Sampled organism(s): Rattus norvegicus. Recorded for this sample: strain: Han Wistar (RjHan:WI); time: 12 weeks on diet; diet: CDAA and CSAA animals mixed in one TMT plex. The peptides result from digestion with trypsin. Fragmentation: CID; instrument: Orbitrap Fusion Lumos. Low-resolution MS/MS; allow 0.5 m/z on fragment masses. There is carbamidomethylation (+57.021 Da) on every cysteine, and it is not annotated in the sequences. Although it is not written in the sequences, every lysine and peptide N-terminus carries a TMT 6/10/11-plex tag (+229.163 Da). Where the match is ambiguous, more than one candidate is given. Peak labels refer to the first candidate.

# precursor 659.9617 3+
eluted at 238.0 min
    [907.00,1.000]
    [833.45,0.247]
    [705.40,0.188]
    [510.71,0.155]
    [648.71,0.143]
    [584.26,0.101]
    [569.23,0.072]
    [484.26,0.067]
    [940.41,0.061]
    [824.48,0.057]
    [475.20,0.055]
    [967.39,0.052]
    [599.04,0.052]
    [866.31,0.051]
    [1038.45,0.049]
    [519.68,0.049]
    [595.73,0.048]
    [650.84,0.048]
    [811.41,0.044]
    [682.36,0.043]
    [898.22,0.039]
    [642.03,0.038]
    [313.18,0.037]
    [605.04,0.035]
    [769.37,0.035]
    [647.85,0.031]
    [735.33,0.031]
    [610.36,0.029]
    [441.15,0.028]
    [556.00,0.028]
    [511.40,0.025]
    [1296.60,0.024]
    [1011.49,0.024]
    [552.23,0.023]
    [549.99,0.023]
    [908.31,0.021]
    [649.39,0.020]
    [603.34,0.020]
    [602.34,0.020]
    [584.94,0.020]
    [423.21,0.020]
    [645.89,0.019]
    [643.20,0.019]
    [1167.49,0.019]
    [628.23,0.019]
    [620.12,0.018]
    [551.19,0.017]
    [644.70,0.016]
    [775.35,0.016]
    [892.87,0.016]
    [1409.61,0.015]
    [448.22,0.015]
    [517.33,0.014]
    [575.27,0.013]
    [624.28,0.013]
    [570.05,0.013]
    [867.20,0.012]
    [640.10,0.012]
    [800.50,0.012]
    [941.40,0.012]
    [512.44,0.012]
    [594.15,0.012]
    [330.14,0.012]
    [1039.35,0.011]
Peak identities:
y2	313.18
y3	441.15
y4	569.23
y5	682.36
y6	811.41
y7	940.41
y8	1011.49
b4	735.33
b5	866.31
b6	967.39
b7	1038.45
b7++	519.68
b8	1167.49
b8++	584.26
b9	1296.60
b9++	648.71
b10	1409.61
b10++	705.40
b11++	769.37
b12++	833.45
b13++	907.00
y4-NH3	552.23
b3-H2O	602.34
b7-H2O++	510.71
b12-H2O++	824.48
y4 isotope	570.05
b5 isotope	867.20
y7 isotope	941.40
b7 isotope	1039.35
Match: CTEDMTAEELQQFF, probability 90%
Modified residues: only the fixed ones; Precursor mass error: -3.3 ppm; Bonds covered: 10 of 13; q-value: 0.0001; Species: Rattus norvegicus; Order not shown by the fragments: C1-D4